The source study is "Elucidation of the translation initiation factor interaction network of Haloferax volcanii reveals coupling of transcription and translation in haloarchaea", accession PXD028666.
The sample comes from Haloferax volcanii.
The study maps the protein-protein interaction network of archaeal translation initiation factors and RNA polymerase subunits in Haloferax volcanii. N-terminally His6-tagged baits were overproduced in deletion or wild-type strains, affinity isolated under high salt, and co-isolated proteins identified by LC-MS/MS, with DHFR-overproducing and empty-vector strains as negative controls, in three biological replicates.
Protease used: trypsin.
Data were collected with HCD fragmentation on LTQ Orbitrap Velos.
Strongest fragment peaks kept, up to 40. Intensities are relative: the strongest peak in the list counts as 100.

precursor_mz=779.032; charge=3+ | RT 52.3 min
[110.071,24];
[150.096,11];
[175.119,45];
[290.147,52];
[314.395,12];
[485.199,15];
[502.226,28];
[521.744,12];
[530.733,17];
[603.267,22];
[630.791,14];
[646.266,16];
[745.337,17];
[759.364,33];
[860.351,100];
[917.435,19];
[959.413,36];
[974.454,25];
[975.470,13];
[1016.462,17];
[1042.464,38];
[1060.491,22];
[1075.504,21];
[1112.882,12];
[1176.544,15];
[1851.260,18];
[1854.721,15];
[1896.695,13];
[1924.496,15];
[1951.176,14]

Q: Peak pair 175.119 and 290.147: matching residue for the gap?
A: Difference 115.028, in line with aspartate (D) (residue mass 115.027).

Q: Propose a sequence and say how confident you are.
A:
#1 MADRGDVDVTVTTGGTGVTPDDR [very strong]

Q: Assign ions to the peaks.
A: {"175.119": "y1", "290.147": "y2", "485.199": "y4-NH3", "502.226": "y4", "521.744": "b10-H2O++", "530.733": "b10++", "603.267": "y5", "630.791": "b12++", "646.266": "b6", "745.337": "b7", "759.364": "y7", "860.351": "b8", "917.435": "y9", "959.413": "b9", "974.454": "y10", "1042.464": "b10-H2O", "1060.491": "b10", "1075.504": "y11", "1176.544": "y12"}

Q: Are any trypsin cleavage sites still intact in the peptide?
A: 1 missed, following R4.

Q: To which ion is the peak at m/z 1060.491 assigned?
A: mz=1060.491; ion=b10; description=the first 10 residues (MADRGDVDVT), charge 1+

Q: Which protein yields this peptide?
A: Molybdenum cofactor biosynthesis protein MoaB (FQA18_12985, A0A6C0UW15), residues 104 to 126; it is shared, with other genes numbering 1.